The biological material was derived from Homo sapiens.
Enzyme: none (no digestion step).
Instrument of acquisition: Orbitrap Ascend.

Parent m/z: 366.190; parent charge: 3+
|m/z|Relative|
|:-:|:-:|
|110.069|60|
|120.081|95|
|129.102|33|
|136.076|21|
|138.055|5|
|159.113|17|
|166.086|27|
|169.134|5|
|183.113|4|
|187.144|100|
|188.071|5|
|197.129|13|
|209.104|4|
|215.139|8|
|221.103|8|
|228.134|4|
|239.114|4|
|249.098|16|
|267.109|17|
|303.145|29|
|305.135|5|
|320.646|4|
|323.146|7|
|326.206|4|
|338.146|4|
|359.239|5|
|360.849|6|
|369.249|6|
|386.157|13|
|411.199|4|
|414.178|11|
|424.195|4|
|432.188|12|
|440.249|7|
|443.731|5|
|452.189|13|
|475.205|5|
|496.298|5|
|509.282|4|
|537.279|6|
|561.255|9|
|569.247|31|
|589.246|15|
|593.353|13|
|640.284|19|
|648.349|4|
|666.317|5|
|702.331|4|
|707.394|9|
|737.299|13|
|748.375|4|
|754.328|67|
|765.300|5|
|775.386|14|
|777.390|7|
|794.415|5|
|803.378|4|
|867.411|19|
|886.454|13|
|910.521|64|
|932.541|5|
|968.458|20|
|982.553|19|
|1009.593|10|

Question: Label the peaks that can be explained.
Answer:
* 166.086 = y1
* 303.145 = y2
* 432.188 = y3
* 569.247 = y4
* 640.284 = y5
* 320.646 = y5^2
* 754.328 = y6
* 867.411 = y7
* 968.458 = y8
* 794.415 = b7
* 414.178 = y3-H2O
* 737.299 = y6-NH3
* 326.206 = b3-NH3
* 440.249 = b4-NH3
* 648.349 = b6-NH3
* 777.390 = b7-NH3
* 187.144 = int TL-CO
* 197.129 = int TL-H2O
* 209.104 = int AH
* 215.139 = int TL
* 228.134 = int LN
* 239.114 = int HE-CO
* 249.098 = int HE-H2O
* 267.109 = int HE
* 323.146 = int NAH
* 338.146 = int AHE
* 452.189 = int NAHE
* 475.205 = int AHEH
* 110.069 = immonium H
* 120.081 = immonium F

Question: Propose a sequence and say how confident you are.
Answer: KTLNAHEHF [0.99]
Apparently also in the isolation window: YPKNPHLRA, charge 3, m/z 365.87; its peaks: y3 359.239, y4 496.298, y5 593.353, y6 707.394, y8 932.541